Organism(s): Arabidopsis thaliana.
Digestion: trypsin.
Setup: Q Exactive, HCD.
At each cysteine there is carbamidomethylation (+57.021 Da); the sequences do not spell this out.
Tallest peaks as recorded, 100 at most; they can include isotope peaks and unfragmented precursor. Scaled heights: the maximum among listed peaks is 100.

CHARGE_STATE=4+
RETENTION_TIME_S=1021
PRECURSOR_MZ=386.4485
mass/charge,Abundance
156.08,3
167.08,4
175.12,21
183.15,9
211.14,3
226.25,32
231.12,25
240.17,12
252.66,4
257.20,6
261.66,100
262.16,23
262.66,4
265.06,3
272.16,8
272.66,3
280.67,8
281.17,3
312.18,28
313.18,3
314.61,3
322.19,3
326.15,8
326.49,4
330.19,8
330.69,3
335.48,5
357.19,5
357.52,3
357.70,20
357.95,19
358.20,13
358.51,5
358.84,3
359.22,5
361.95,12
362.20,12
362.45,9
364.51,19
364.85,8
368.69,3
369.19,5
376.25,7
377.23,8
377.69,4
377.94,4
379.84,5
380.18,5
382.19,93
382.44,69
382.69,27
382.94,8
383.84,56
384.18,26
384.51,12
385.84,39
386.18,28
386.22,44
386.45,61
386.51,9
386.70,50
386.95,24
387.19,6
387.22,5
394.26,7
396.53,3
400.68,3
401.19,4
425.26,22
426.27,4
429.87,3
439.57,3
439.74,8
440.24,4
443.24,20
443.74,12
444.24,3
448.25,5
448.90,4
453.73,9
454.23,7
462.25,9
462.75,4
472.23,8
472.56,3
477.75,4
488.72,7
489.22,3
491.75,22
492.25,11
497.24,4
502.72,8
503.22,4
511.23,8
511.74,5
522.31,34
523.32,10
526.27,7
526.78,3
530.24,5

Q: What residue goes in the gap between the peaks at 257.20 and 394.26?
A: Difference 137.06, in line with histidine (H) (residue mass 137.06).

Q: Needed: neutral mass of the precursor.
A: The m/z less the proton mass (1.00728), all multiplied by 4, is 1541.765 Da.

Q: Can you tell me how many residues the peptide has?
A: 12 residues.

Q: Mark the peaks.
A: 175.12 (y(1)), 183.15 (int PL-CO), 211.14 (int PL), 240.17 (b(2)-NH3), 257.20 (b(2)), 261.66 (y(4)++), 262.16 (y(4)++ 13C), 262.66 (y(4)++ 13C2), 265.06 (int PS[+79.9663]), 280.67 (b(5)-H3PO4++), 281.17 (b(5)-H3PO4++ 13C), 312.18 (y(2)), 313.18 (y(2) 13C), 330.19 (y(5)++), 330.69 (y(5)++ 13C), 361.95 (p-H3PO4++++), 362.20 (p-H3PO4++++ 13C), 362.45 (p-H3PO4++++ 13C2), 376.25 (b(3)-H2O), 377.23 (b(3)-NH3), 382.19 (p-NH3++++), 382.44 (p-NH3++++ 13C), 382.69 (p-NH3++++ 13C2), 382.94 (p-NH3++++ 13C3), 383.84 (y(9)+++), 384.18 (y(9)+++ 13C), 384.51 (y(9)+++ 13C2), 386.45 (p++++), 386.70 (p++++ 13C), 386.95 (p++++ 13C2), 394.26 (b(3)), 425.26 (y(3)), 426.27 (y(3) 13C), 443.24 (y(7)++), 443.74 (y(7)++ 13C), 444.24 (y(7)++ 13C2), 462.25 (b(8)-H3PO4++), 462.75 (b(8)-H3PO4++ 13C), 472.23 (y(11)+++), 472.56 (y(11)+++ 13C), 477.75 (y(8)-H3PO4++), 502.72 (b(8)-NH3++), 503.22 (b(8)-NH3++ 13C), 511.23 (b(8)++), 511.74 (b(8)++ 13C), 522.31 (y(4)), 523.32 (y(4) 13C), 526.27 (y(9)-H3PO4++), 526.78 (y(9)-H3PO4++ 13C)

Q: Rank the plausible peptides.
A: KKHPS[+79.9663]PEHPLHR
Match confidence: 0.99

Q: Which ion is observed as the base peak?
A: m/z: 261.66 | Ion: y(4)++ | Description: the last 4 residues (PLHR), charge 2+